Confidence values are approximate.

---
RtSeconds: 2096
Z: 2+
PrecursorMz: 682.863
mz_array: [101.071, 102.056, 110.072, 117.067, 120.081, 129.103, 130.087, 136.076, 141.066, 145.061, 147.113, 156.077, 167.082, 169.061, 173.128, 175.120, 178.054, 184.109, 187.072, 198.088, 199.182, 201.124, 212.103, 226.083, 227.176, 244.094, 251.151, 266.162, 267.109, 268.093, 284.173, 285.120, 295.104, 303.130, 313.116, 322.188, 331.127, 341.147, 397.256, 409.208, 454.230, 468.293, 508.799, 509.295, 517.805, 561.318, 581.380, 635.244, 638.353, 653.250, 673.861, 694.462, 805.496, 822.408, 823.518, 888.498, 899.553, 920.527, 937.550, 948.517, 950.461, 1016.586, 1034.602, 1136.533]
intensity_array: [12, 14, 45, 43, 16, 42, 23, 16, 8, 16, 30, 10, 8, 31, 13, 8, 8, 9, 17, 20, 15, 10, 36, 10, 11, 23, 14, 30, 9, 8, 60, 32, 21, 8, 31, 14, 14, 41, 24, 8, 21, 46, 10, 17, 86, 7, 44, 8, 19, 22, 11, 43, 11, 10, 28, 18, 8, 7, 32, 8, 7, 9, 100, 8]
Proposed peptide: EGGSPNELLALHK [confident, 99%]
PTMs: none
Elemental formula: C59H97N17O20
Monoisotopic mass: 1363.7096 Da
Share of listed intensity explained: 79%
Backbone bonds with an ion: 10 of 12
Protein: UDP-glucose 6-dehydrogenase (FUG_LOCUS72710, A0A2H3GBE5)
Protein positions: 492-504
Protein's organism: Gibberella zeae
Order not shown by the fragments: E1-G2, N6-E7
Fragment matches: 1034.602 -> y9; 517.805 -> y9^2; 284.173 -> y2; 468.293 -> y4; 110.072 -> imm H; 581.380 -> y5; 117.067 -> GS-CO internal; 694.462 -> y6; 129.103 -> y1-H2O; 341.147 -> PNE internal; 212.103 -> PN internal; 937.550 -> y8; 313.116 -> b4-H2O; 169.061 -> b2-H2O; 266.162 -> y2-H2O; 147.113 -> y1; 397.256 -> y3; 130.087 -> y1-NH3; 244.094 -> b3; 653.250 -> b7-H2O; 454.230 -> PNEL internal; 638.353 -> PNELLA internal; 509.295 -> y9-NH3^2; 187.072 -> b2; 145.061 -> GS internal; 199.182 -> LL-CO internal; 102.056 -> a1; 251.151 -> LH internal; 322.188 -> ALH internal; 331.127 -> b4; 673.861 -> p-H2O^2; 805.496 -> y7-H2O; 227.176 -> LL internal; 508.799 -> y9-H2O^2; 226.083 -> b3-H2O; 184.109 -> PN-CO internal; 1016.586 -> y9-H2O; 303.130 -> a4; 920.527 -> y8-NH3; 561.318 -> y10^2; 950.461 -> b10-H2O

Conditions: This one is from Fusarium graminearum. Experimental condition: extract: stress granule-enriched fraction. Digest: trypsin. Analysis was carried out on Q Exactive.